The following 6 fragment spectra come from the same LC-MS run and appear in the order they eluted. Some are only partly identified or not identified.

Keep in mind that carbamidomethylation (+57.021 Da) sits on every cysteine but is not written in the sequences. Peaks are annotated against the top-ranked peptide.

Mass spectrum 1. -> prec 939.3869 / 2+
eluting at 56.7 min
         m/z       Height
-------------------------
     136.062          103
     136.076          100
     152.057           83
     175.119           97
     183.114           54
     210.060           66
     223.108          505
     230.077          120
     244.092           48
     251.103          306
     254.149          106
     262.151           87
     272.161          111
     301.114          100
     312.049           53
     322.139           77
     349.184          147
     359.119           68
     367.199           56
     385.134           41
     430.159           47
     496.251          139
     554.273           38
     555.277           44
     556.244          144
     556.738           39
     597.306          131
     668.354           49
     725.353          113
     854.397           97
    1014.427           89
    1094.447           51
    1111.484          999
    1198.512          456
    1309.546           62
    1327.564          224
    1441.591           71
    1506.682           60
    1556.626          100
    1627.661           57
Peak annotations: y1 = 175.119, y2 = 262.151, y3 = 349.184, y4 = 496.251, y5 = 597.306, y6 = 725.353, y7 = 854.397, y8 = 1014.427, y9 = 1111.484, y9++ = 556.244, y10 = 1198.512, y11 = 1327.564, y12 = 1441.591, y13 = 1556.626, y14 = 1627.661, b2 = 251.103, b3 = 322.139, y9-NH3 = 1094.447, y11-H2O = 1309.546, a2 = 223.108, N[Deamidated]N internal = 230.077, NE internal = 244.092, AN[Deamidated]N internal = 301.114, N[Deamidated]NE internal = 359.119, AN[Deamidated]NE internal = 430.159, immonium Y = 136.076
Proposed sequence: SYAN[Deamidated]NESPCEQTFSSR
Posterior probability: 90%
Other candidates: SYANN[Deamidated]ESPCEQTFSSR, probability 10%
The peaks do not settle the modification site.
PTMs: deamidation on N4; Precursor mass error: +3.1 ppm; Matched intensity: 83%; From protein: Vitellogenin-6 (vit-6, P18948); Protein positions: 647-662; Species: Caenorhabditis elegans

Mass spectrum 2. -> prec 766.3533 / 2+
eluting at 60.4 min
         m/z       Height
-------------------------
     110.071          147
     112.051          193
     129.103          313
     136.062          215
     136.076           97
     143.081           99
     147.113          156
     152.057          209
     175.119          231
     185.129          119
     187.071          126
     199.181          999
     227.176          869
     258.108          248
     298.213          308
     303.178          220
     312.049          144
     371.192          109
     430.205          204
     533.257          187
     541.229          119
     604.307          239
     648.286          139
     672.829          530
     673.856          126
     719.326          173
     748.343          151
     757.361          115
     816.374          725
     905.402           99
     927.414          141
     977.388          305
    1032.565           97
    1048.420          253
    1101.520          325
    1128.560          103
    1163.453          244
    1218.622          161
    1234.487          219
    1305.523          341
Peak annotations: no assignments
Proposed sequence: unknown

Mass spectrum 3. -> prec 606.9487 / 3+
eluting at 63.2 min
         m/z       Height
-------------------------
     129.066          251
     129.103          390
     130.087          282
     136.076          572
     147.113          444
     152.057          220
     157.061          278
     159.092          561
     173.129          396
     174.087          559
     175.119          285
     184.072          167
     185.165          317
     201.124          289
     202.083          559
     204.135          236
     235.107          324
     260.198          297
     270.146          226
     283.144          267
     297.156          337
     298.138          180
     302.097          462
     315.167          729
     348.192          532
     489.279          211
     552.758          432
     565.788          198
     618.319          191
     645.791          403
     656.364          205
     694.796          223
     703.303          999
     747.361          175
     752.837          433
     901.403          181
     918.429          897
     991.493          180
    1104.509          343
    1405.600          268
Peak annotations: y1 = 147.113, y2 = 204.135, y4 = 489.279, y5 = 618.319, y6 = 747.361, y8 = 918.429, y9 = 1104.509, y9++ = 552.758, y11++ = 645.791, y12 = 1405.600, y12++ = 703.303, y13++ = 752.837, b2 = 202.083, b3 = 315.167, b8 = 901.403, y1-H2O = 129.103, y1-NH3 = 130.087, y12-NH3++ = 694.796, b2-H2O = 184.072, b3-H2O = 297.156, b3-NH3 = 298.138, a2 = 174.087, SL-CO internal = 173.129, SL internal = 201.124, N[Deamidated]GE internal = 302.097, immonium W = 159.092
Proposed sequence: NSLVN[Deamidated]GEWGNEEREGK
Posterior probability: 99%
PTMs: deamidation on N5; Precursor mass error: +3.4 ppm; Matched intensity: 71%; From protein: 32 kDa beta-galactoside-binding lectin lec-3 (lec-3, Q09581); Protein positions: 217-232; Species: Caenorhabditis elegans

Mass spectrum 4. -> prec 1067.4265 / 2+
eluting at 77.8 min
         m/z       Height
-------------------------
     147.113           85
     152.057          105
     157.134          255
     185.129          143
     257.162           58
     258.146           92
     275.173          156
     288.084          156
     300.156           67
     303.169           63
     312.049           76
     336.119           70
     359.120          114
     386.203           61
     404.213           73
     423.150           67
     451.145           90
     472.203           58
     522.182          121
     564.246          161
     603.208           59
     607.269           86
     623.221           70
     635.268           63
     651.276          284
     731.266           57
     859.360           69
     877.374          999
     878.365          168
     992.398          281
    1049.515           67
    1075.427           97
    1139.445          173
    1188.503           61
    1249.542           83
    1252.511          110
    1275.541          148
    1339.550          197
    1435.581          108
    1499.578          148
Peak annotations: y1 = 147.113, y2 = 275.173, y3 = 404.213, y4 = 564.246, y5 = 651.276, y7 = 877.374, y8 = 992.398, y9 = 1139.445, y10 = 1252.511, y11 = 1339.550, y12 = 1499.578, b2 = 185.129, b3 = 300.156, b5 = 472.203, b6 = 635.268, y2-H2O = 257.162, y2-NH3 = 258.146, y3-H2O = 386.203, y7-H2O = 859.360, y12-CH4SO = 1435.581, a2 = 157.134, a6 = 607.269, DDG internal = 288.084, DGY internal = 336.119, DDGY internal = 451.145, PESCE internal = 603.208, PESCEQ internal = 731.266
Proposed sequence: AIDDGYCSLM[Oxidation]DPESCEQK
Posterior probability: 99%
PTMs: oxidation on M10; Precursor mass error: +2.2 ppm; Matched intensity: 77%; From protein: Eukaryotic translation initiation factor 5A-2 (iff-2, Q20751); Protein positions: 97-114; Species: Caenorhabditis elegans

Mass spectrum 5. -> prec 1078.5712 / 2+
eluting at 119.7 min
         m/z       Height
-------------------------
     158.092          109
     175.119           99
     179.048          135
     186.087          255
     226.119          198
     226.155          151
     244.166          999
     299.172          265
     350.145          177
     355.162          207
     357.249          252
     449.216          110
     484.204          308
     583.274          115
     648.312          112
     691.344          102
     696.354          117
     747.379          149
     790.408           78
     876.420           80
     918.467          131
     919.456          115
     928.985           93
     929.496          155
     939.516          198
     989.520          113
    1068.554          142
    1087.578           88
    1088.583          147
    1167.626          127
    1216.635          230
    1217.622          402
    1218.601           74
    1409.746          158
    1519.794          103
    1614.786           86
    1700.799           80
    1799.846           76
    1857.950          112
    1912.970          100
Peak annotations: y2 = 244.166, y3 = 357.249, y8 = 939.516, y9 = 1068.554, y10 = 1167.626, y12 = 1409.746, y16 = 1857.950, y16++ = 929.496, b2 = 186.087, b3 = 299.172, b6 = 648.312, b7 = 747.379, b8 = 876.420, b9 = 989.520, b10 = 1088.583, b11 = 1217.622, b15 = 1700.799, b17 = 1912.970, y2-H2O = 226.155, a2 = 158.092, PQ internal = 226.119, PDH internal = 350.145, EPQ internal = 355.162, PDHV internal = 449.216, EPQE internal = 484.204, PQEEV internal = 583.274, PDHVQ[Deamidated]I internal = 691.344, PQEEVL internal = 696.354
Proposed sequence: NALPDHVQ[Deamidated]IVEPQEEVLPK
Posterior probability: 99%
PTMs: deamidation on Q8; Precursor mass error: +5.4 ppm; Matched intensity: 81%; From protein: Small ribosomal subunit protein uS3 (rps-3, P48152); Protein positions: 204-222; Species: Caenorhabditis elegans

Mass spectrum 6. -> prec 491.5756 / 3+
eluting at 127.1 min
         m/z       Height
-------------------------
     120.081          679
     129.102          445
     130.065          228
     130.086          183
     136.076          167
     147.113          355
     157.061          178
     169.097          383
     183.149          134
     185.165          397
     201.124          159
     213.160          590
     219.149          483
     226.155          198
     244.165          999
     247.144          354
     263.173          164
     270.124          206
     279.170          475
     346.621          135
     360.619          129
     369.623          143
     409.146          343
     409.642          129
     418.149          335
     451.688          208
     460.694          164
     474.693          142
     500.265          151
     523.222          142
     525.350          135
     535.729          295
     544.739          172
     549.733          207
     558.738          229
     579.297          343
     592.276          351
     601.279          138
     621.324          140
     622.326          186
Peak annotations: y1 = 147.113, y2 = 244.165, y5++ = 263.173, y9++ = 500.265, y11++ = 579.297, y1-H2O = 129.102, y1-NH3 = 130.086, y2-H2O = 226.155
Proposed sequence: EWSAPEPLPAIPK with a calcium ion in place of two protons (+37.947 Da) (unlocalised)
Posterior probability: 40%

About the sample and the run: The study covers Caenorhabditis elegans and Homo sapiens. Protease for the digest: trypsin. Tandem mass spectra were obtained on Q Exactive HF by means of HCD fragmentation.